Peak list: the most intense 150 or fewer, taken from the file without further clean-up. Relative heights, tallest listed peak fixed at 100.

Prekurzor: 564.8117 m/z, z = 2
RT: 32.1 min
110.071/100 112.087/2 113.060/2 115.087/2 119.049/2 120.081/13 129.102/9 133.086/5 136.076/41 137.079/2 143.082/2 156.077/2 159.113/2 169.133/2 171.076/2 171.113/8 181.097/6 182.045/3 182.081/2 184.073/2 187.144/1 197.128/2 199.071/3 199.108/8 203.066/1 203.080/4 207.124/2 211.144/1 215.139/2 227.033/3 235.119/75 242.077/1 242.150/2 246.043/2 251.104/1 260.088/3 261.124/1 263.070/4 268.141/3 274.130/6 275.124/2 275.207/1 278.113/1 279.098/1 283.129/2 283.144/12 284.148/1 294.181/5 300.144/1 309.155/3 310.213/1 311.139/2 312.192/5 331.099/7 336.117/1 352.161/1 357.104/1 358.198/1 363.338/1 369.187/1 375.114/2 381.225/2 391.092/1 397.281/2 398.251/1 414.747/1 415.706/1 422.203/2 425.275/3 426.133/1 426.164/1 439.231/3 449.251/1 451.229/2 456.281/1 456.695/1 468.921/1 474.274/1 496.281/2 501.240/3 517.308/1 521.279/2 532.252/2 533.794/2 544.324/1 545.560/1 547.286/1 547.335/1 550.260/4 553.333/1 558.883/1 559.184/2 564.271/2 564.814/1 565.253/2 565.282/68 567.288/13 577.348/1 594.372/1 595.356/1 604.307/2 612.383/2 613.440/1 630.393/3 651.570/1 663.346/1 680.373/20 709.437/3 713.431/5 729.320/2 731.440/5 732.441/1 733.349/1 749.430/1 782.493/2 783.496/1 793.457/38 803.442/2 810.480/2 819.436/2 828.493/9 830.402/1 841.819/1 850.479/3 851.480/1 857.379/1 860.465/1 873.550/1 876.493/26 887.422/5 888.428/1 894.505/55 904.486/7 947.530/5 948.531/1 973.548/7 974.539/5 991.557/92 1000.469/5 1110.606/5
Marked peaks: 110.07 Imm-H, 991.56 y8, 235.12 b2, 894.51 y7, 136.08 Imm-Y, 793.46 y6, 876.49 y7-H2O, 680.37 y5, 567.29 y4, 199.11 internal PT, 171.11 internal PT-CO, 973.55 y8-H2O, 181.10 internal PT-H2O, 974.54 y8-NH3, 312.19 internal PTL, 294.18 internal PTL-H2O, 550.26 y4-NH3, 709.44 internal PTLIQR, 425.28 internal PTLI, 439.23 y3, 207.12 a2, 422.20 y3-NH3, 112.09 Imm-R-NH3, 215.14 internal TL, 197.13 internal TL-H2O, 283.13 y2, 182.08 y1, 496.28 y8 2+, 242.15 internal IQ, 137.08 Imm-Y iso1, 187.14 internal TL-CO, 414.75 b7-H2O 2+, 553.33 internal PTLIQ, 449.25 b4, 564.81 precursor 2+, 663.35 y5-NH3, 474.27 b8 2+, 544.32 b5-H2O, 398.25 internal IQR, 456.28 internal TLIQ
Shortlist: {"HPTLIQRTY": 0.99}
Monoisotopic mass: 1127.6087 Da
Bonds covered: 8 of 8
Species: Homo sapiens

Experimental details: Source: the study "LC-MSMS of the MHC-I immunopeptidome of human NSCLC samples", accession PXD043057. The sample was obtained from Homo sapiens. The sample: material: lung tumor tissue; clinical group: non-small cell lung carcinoma; extract: MHC class I immunoprecipitation (W6/32), eluted peptides. The peptides were not produced by a protease digestion step. The peptides were measured on orbitrap.